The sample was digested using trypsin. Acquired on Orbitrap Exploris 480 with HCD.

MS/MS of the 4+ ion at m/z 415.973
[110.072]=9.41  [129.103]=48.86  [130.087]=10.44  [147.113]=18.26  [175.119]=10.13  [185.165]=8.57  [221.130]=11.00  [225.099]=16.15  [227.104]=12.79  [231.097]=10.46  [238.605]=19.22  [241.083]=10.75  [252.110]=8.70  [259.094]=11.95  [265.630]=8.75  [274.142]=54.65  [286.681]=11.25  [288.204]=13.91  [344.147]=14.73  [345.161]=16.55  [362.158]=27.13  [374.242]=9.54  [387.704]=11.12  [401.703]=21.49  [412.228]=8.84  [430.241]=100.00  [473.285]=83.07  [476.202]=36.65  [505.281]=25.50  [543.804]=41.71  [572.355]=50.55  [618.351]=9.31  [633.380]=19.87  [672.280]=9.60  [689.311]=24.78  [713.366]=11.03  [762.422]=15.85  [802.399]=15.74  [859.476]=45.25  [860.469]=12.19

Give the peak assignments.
{"immonium H": 110.072, "y1-18": 129.103, "y1-17": 130.087, "y1": 147.113, "b2": 225.099, "PE internal": 227.104, "b4^2+": 238.605, "HN internal": 252.110, "b3-18": 344.147, "b7^2+": 345.161, "b3": 362.158, "y3": 374.242, "b8^2+": 401.703, "y7^2+": 430.241, "b4": 476.202, "y4": 505.281, "y10^2+": 543.804, "y5": 633.380, "b7": 689.311, "PEKMNL internal": 713.366, "y6": 762.422, "b8": 802.399, "y7": 859.476}

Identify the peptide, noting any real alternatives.
SHHNVGGLPEKMNLK (firm, 99%)